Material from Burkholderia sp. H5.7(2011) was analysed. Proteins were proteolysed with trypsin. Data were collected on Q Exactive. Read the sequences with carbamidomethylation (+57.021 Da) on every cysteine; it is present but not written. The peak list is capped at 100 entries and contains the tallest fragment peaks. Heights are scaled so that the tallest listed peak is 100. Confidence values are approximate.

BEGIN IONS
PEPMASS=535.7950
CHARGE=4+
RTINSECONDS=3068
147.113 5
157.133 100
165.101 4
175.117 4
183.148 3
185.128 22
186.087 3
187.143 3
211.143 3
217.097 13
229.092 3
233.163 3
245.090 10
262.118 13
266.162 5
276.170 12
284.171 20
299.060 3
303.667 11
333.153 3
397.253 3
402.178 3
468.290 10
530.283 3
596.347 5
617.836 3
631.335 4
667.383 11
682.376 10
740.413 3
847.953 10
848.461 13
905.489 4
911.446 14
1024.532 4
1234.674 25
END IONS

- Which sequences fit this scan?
  AIFNGGAFKPILDEAQAIHK
Match confidence: firm, 99%

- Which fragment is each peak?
  147.113,y1
157.133,a2
183.148,int PI-CO
185.128,b2
186.087,int GGA
211.143,int PI
229.092,int NGG
262.118,int FN
266.162,y2-H2O
276.170,int FK
284.171,y2
333.153,int GGAF
397.253,y3
468.290,y4
596.347,y5
617.836,y11^2
667.383,y6
847.953,y16^2
848.461,y16^2 M+1
911.446,y8
1024.532,y9
1234.674,y11

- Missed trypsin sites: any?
  It has none.

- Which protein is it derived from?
  FAD-binding PCMH-type domain-containing protein (DM43_5554, A0AA89CFW2, Burkholderia cepacia), residues 704 to 723; number of other genes with the same peptide: 13.

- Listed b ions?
  b2.

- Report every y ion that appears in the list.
  y1, y2, y3, y4, y5, y6, y8, y9, y11 and y16.